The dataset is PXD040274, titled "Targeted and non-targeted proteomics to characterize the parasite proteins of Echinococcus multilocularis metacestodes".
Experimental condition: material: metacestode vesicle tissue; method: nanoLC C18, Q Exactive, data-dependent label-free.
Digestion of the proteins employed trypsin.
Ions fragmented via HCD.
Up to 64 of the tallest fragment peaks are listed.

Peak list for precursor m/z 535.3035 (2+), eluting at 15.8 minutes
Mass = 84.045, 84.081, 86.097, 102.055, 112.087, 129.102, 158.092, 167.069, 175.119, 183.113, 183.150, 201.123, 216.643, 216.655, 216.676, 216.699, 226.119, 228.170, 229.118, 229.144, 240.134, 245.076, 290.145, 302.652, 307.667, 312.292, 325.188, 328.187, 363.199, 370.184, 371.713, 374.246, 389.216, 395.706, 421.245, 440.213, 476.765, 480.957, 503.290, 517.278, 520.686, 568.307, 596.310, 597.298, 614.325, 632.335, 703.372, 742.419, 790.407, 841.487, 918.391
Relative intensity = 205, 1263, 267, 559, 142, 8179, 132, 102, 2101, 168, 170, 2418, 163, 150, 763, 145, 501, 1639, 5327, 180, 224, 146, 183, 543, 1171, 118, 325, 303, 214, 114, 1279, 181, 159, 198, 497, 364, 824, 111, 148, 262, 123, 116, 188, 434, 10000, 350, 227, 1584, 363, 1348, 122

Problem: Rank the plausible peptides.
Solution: VEVKPQVDR 99%

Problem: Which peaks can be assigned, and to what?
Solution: imm. E-H2O = 84.05, imm. K-NH3 = 84.08, imm. E = 102.06, imm. R-NH3 = 112.09, y1-NH3 = 158.09, y1 = 175.12, a2 = 201.12, int(PQ) = 226.12, int(VK) = 228.17, b2 = 229.12, y2 = 290.15, y5++ = 307.67, int(PQV) = 325.19, b3 = 328.19, y6-NH3++ = 363.20, y6++ = 371.71, y3 = 389.22, y7++ = 421.25, int(PQVD) = 440.21, y8-H2O++ = 476.77, y4 = 517.28, y5-H2O = 596.31, y5-NH3 = 597.30, y5 = 614.33, y6 = 742.42, y7 = 841.49
Probable second peptide in the scan: QKIEDEASAEEARK (3+), giving y4 = 503.29, y5 = 632.34, y6 = 703.37, y7 = 790.41